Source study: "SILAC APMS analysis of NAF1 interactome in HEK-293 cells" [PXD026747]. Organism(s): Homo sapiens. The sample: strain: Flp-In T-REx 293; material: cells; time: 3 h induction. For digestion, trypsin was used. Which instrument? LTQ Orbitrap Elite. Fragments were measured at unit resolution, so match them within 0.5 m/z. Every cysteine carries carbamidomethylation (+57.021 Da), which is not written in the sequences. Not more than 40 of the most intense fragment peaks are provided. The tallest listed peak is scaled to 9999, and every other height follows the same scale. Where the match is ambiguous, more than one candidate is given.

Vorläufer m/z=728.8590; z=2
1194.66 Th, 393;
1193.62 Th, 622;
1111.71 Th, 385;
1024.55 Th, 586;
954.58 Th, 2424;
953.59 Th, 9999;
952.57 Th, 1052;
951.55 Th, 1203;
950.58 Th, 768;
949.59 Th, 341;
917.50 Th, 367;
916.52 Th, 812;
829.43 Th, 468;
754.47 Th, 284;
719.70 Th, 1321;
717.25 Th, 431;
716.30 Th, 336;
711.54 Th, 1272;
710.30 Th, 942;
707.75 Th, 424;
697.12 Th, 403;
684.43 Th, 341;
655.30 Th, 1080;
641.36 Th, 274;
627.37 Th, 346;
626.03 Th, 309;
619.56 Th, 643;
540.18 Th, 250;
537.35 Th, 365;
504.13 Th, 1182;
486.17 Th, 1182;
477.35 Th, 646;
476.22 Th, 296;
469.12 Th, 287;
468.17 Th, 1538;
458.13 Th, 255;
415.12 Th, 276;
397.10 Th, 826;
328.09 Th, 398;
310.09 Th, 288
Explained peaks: y(5) at 537.35, y(6) +F at 684.43, y(9) +PGD at 953.59, y(9)^2 at 477.35, y(10) +A at 1024.55, y(11) +S at 1111.71, b(5) at 504.13, y(13)-H2O^2 at 655.30, b(3)-H2O at 328.09, b(4)-H2O at 415.12, b(5)-H2O at 486.17, a(5) at 476.22, precursor-H2O^2 at 719.70, y(9)+i at 954.58
Interpretation: ESESAPGDFSLSVK(+4) (prob. 0.90)
Mods: a SILAC label on K14; Monoisotopic mass: 1455.7031 Da; Bonds covered: 5 of 13; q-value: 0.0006; Protein match: Growth factor receptor-bound protein 2 (GRB2, P62993); Residues: 87-100; Protein's organism: Homo sapiens; Neutral mass: 1455.703 Da